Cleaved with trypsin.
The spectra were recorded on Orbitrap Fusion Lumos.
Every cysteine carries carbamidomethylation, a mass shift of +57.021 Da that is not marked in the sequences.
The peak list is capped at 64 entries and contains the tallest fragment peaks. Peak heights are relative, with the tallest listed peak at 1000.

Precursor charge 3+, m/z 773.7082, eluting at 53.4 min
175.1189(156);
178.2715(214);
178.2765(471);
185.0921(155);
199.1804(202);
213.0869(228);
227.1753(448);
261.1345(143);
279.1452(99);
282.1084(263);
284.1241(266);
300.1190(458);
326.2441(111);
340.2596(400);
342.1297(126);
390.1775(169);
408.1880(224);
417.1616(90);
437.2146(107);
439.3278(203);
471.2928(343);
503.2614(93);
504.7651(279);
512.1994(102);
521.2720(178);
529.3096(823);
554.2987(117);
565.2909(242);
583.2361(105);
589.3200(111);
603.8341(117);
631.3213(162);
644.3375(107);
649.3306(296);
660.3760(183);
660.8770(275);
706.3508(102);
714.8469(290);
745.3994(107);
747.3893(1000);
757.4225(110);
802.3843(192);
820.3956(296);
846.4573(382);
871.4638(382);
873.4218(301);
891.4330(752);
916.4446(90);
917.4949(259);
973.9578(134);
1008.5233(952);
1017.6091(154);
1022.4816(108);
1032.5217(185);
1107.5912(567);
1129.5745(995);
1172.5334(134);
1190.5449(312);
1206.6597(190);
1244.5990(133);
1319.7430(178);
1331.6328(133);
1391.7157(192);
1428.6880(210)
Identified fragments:
589.3200  y5
747.3893  y7
846.4573  y8
917.4949  y9
1032.5217  y10
1129.5745  y11
565.2909  y11++
1244.5990  y12
1331.6328  y13
1428.6880  y14
714.8469  y14++
279.1452  b2
408.1880  b3
521.2720  b4
649.3306  b5
706.3508  b6
820.3956  b7
891.4330  b8
1190.5449  b11
390.1775  b3-H2O
503.2614  b4-H2O
631.3213  b5-H2O
802.3843  b7-H2O
873.4218  b8-H2O
437.2146  b8-H2O++
1172.5334  b11-H2O
185.0921  internal PS
213.0869  internal DP
282.1084  internal PSD-H2O
284.1241  internal PDA
300.1190  internal PSD
417.1616  internal SAEE
512.1994  internal PSDPD
583.2361  internal PSDPDA
Sequence: [Acetyl]-VHELQGNAPSDPDAVSAEEALK
Reliability: 0.85
Other possibilities: none
Calculated monoisotopic mass: 2318.1026 Da
Intensity explained: 53%
Bond coverage: 15 of 21
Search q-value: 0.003